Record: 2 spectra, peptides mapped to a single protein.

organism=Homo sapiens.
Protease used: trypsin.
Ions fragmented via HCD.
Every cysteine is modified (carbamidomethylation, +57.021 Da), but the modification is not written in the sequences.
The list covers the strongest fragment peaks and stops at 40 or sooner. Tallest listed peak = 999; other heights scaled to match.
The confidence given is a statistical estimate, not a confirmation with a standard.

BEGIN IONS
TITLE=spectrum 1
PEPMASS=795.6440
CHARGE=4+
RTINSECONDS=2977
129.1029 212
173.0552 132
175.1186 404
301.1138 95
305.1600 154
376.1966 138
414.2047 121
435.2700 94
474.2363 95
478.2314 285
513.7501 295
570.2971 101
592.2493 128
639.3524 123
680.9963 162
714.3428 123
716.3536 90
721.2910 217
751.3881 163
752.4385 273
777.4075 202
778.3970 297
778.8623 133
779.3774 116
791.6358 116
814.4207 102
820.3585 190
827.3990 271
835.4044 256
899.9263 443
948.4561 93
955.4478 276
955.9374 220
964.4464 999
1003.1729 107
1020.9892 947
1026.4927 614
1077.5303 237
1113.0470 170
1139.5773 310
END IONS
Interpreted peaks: {"y1": 175.12, "y4": 592.25, "y5": 721.29, "y6": 820.36, "y7": 948.46, "y11++": 714.34, "y12++": 778.86, "y13++": 835.40, "y14++": 899.93, "y15++": 964.45, "y16++": 1020.99, "y16+++": 681.00, "y17++": 1077.53, "y18++": 1113.05, "y24+++": 1003.17, "b1": 173.06, "b2": 301.11, "b4": 570.30, "b6": 827.40, "b7": 955.45, "b7++": 478.23, "b8": 1026.49, "b8++": 513.75, "b9": 1139.58, "y15-NH3++": 955.94}
Potential peptides:
1. [Carbamyl]-EQLRQEQALLEEIERHGEKVEECQR (confidence 99%)

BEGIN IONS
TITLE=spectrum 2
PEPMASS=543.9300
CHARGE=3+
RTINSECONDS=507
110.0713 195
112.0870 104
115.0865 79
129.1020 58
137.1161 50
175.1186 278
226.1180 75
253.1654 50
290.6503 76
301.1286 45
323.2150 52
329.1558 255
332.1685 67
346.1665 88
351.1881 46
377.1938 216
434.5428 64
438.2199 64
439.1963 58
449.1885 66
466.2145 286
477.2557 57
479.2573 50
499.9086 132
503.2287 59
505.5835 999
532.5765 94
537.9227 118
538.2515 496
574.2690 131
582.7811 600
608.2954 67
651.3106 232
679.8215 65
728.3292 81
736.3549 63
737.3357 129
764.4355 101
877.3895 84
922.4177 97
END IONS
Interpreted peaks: {"y1": 175.12, "y5++": 377.19, "y9++": 582.78, "y10++": 651.31, "y10+++": 434.54, "y12+++": 505.58, "b3": 329.16, "b4": 466.21, "b6++": 346.17, "b8": 877.39, "b8++": 439.20, "b9++": 503.23, "b12++": 728.33, "y3-NH3": 477.26, "y4-NH3": 608.30, "y5-NH3": 736.35, "y7-NH3": 922.42, "y9-NH3++": 574.27, "b4-NH3": 449.19, "a4": 438.22, "precursor-H2O+++": 537.92, "precursor-NH3+++": 538.25, "internal-PQ": 226.12, "internal-GRH": 351.19, "H immonium": 110.07, "R-NH3 immonium": 112.09}
Potential peptides:
1. DGRHPQGEQMYRR (confidence 90%)

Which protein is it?
Plectin (PLEC, Q15149).